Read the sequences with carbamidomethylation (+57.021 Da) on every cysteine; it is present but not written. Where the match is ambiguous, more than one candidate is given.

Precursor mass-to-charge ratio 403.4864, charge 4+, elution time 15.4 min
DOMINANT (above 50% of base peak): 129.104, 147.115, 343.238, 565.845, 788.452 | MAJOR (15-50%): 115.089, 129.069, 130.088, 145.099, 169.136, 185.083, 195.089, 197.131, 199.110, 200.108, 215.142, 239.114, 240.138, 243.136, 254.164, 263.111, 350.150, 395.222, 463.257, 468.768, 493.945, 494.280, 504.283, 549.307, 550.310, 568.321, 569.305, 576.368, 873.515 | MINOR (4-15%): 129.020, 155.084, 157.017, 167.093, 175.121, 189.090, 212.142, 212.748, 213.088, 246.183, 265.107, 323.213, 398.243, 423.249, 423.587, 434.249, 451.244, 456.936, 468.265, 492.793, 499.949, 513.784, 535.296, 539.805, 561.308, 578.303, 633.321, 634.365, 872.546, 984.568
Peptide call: LETHPRPPKPDPVK, very strong, 99%
Theoretical neutral mass: 1609.8940 Da | Precursor mass error: +13.9 ppm | Explained intensity: 40% | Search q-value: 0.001 | Protein: Metastasis-associated protein MTA1 (MTA1, Q13330) | Taxon: Homo sapiens | Precursor neutral mass: 1609.916 Da | Cleavage: one end was not made by the enzyme
Peak assignments: 129.104: y1-H2O, 130.088: y1-NH3, 147.115: y1, 215.142: a2, 243.136: b2, 246.183: y2, 323.213: int PPK, 343.238: y3, 423.249: y11^3+, 423.587: y11^3+ M+1, 456.936: y12^3+, 499.949: y13^3+, 535.296: int PPKPD, 565.845: y10^2+, 568.321: b10-H2O^2+, 576.368: int PRPPK, 578.303: b5, 634.365: y11^2+

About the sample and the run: Taxonomy: Homo sapiens. Sample conditions: strain: HK-2; material: cells; treatment: sodium oxalate. Proteins were cut into peptides with trypsin. Note that the data were acquired on Q Exactive with HCD fragmentation.